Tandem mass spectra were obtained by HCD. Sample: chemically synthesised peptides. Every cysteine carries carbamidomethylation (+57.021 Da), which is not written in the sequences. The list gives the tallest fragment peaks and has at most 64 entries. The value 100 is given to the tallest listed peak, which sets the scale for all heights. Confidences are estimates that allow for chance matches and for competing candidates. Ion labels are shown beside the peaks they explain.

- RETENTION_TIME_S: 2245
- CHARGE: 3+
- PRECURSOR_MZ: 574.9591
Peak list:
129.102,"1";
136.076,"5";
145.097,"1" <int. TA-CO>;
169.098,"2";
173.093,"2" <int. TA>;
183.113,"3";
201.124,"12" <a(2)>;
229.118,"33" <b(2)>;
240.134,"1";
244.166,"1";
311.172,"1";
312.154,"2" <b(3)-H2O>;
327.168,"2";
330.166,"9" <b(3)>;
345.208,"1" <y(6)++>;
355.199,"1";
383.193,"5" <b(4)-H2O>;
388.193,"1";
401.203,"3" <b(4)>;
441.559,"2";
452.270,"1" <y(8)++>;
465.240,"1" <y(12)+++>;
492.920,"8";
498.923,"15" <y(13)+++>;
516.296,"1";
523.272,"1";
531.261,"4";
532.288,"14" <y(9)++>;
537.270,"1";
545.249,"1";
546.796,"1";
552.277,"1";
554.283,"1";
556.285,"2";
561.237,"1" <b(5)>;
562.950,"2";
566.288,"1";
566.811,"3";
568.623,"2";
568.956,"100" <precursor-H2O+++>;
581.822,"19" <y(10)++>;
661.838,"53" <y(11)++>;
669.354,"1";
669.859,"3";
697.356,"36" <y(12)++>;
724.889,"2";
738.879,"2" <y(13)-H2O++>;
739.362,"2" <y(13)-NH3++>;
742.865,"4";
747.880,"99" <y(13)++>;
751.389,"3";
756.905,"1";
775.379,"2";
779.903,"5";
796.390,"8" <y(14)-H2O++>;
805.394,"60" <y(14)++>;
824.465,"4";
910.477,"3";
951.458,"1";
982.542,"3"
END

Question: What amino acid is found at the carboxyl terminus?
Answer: Arginine, symbol R.

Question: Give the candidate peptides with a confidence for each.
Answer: IDTACVCTLLSRTGR - 99%